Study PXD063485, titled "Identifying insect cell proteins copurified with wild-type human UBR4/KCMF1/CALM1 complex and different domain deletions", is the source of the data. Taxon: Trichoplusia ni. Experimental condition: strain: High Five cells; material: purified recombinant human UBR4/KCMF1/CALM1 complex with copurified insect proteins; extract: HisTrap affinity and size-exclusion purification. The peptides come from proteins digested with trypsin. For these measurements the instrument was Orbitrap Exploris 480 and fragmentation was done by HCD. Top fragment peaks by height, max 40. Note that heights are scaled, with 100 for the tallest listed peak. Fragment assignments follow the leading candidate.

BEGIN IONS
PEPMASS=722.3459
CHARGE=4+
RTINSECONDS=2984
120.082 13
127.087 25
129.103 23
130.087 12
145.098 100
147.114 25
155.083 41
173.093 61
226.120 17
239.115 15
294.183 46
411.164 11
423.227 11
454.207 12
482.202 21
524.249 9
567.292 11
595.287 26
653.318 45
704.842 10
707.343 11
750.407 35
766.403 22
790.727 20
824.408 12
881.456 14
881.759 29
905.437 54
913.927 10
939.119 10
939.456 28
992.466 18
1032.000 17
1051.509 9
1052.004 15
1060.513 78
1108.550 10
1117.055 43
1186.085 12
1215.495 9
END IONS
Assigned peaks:
y1: 147.114
y2: 294.183
y3: 423.227
y5: 653.318
y6: 766.403
y12++: 750.407
y14++: 881.456
y17++: 1032.000
y18++: 1060.513
y18+++: 707.343
y19++: 1117.055
y20+++: 790.727
y21+++: 824.408
y23+++: 881.759
y24+++: 905.437
y25+++: 939.119
b2: 173.093
b19++: 992.466
y1-H2O: 129.103
y1-NH3: 130.087
y18-H2O++: 1051.509
b2-H2O: 155.083
b3-H2O: 226.120
a2: 145.098
internal TH: 239.115
internal GDTH: 411.164
immonium F: 120.082
y25+++ iso1: 939.456
y18-H2O++ iso1: 1052.004
Interpretation: ATAGDTHLGGEDFDNRLVNHLTEEFK (99%)
Modified residues: none | Intensity explained: 84% | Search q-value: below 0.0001